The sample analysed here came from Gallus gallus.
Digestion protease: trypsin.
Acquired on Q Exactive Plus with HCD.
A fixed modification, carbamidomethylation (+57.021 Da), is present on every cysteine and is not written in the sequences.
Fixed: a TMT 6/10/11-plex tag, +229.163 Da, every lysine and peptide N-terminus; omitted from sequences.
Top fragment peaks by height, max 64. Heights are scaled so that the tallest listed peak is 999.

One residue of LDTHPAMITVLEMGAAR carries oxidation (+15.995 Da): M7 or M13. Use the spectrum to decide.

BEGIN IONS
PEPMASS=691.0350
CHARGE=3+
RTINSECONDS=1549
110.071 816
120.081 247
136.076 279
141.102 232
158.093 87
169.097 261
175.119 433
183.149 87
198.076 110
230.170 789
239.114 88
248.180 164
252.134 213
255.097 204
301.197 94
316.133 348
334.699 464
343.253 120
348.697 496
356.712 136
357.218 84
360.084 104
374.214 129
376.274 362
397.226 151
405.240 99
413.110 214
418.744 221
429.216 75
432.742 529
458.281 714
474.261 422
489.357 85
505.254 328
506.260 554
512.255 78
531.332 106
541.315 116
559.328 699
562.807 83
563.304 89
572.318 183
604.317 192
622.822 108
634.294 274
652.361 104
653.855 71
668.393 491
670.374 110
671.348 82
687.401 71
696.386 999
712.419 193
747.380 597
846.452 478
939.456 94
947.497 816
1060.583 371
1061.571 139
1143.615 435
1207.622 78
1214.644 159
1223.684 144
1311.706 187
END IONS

What is seen for b7^2 at 506.260, y7 at 747.380 and y9 at 947.497 fits M7 and does not fit M13. Modified at M7: LDTHPAM[Oxidation]ITVLEMGAAR.

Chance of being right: 0.99
Peaks accounted for: imm. H at 110.071, int. PA-28 at 141.102, y1-17 at 158.093, int. PA at 169.097, y1 at 175.119, tag ion at 230.170, int. TH at 239.114, int. PAM[Oxidation] at 316.133, b1 at 343.253, b4^2 at 348.697, y4 at 374.214, b5^2 at 397.226, int. PAM[Oxidation]I at 429.216, b6^2 at 432.742, b2 at 458.281, y5 at 505.254, b7^2 at 506.260, a3 at 531.332, b3-18 at 541.315, b3 at 559.328, b8^2 at 562.807, b8^2 iso1 at 563.304, y11^2 at 604.317, y6 at 634.294, b10-18^2 at 653.855, a4 at 668.393, b4 at 696.386, y7 at 747.380, y8 at 846.452, y9 at 947.497, y10 at 1060.583, y11-64 at 1143.615, y11 at 1207.622, y13-64 at 1311.706